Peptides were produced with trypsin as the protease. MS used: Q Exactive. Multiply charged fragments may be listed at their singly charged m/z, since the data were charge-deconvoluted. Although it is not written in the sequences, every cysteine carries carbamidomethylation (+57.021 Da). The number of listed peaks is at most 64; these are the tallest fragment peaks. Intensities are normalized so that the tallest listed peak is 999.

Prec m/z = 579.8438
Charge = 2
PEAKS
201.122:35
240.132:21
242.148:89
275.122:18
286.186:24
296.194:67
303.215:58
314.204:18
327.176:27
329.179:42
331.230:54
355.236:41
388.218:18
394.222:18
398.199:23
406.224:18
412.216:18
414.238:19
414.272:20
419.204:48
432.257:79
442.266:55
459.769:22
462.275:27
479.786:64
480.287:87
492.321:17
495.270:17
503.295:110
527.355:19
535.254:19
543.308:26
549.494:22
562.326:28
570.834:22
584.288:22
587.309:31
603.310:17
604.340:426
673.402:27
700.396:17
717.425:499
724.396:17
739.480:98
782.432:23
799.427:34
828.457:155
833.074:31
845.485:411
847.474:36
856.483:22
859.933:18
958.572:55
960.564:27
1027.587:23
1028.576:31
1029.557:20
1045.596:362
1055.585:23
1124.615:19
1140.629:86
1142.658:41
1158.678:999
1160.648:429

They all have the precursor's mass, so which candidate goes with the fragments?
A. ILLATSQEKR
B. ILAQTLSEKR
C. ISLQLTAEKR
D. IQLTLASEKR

The answer is C, ISLQLTAEKR. Count the b and y ions that match: 4 for A, 4 for B, 13 for C and 6 for D.

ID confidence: 0.99
Fragment assignments:
303.215 → y2
432.257 → y3
503.295 → y4
604.340 → y5
717.425 → y6
845.485 → y7
958.572 → y8
479.786 → y8++
1045.596 → y9
201.122 → b2
314.204 → b3
442.266 → b4
856.483 → b8
286.186 → y2-NH3
587.309 → y5-NH3
700.396 → y6-NH3
828.457 → y7-NH3
1027.587 → y9-H2O
1028.576 → y9-NH3
296.194 → b3-H2O
414.272 → a4
570.834 → precursor-H2O++
1158.678 → precursor
242.148 → int(LQ)
355.236 → int(LQL)